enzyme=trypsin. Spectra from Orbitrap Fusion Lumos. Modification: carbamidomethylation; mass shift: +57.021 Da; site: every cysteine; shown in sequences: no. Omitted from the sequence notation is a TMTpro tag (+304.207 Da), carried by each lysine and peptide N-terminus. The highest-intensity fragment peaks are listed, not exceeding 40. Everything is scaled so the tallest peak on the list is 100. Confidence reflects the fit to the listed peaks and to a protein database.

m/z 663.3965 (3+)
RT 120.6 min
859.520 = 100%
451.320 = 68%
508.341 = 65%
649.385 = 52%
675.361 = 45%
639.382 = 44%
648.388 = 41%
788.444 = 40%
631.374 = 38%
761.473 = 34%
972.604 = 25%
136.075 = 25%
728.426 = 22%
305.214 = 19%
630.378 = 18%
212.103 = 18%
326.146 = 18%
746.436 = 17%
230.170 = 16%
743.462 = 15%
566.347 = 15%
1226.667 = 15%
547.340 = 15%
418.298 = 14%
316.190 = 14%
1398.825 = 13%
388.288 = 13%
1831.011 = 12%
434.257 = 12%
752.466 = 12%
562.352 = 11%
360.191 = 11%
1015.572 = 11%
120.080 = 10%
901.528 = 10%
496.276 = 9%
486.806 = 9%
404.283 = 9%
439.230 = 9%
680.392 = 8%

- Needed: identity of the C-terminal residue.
  Lysine (K).

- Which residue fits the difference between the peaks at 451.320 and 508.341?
  It works out to 57.021, which fits glycine (G) (residue mass 57.021).

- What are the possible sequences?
  VSASPLLYTLMGK
Confidence: 0.99

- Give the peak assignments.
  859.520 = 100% b6
451.320 = 68% y1
508.341 = 65% y2
649.385 = 52% b4
675.361 = 45% ?
639.382 = 44% y3
648.388 = 41% ?
788.444 = 40% ?
631.374 = 38% b4-H2O
761.473 = 34% ?
972.604 = 25% b7
136.075 = 25% imm Y
728.426 = 22% b5-H2O
305.214 = 19% intact tag
630.378 = 18% ?
212.103 = 18% ?
326.146 = 18% ?
746.436 = 17% b5
230.170 = 16% ?
743.462 = 15% ?
566.347 = 15% ?
1226.667 = 15% ?
547.340 = 15% ?
418.298 = 14% ?
316.190 = 14% ?
1398.825 = 13% ?
388.288 = 13% ?
1831.011 = 12% ?
434.257 = 12% ?
752.466 = 12% y4
562.352 = 11% b3
360.191 = 11% ?
1015.572 = 11% ?
120.080 = 10% ?
901.528 = 10% ?
496.276 = 9% ?
486.806 = 9% ?
404.283 = 9% b1
439.230 = 9% ?
680.392 = 8% ?

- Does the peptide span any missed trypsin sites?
  Zero.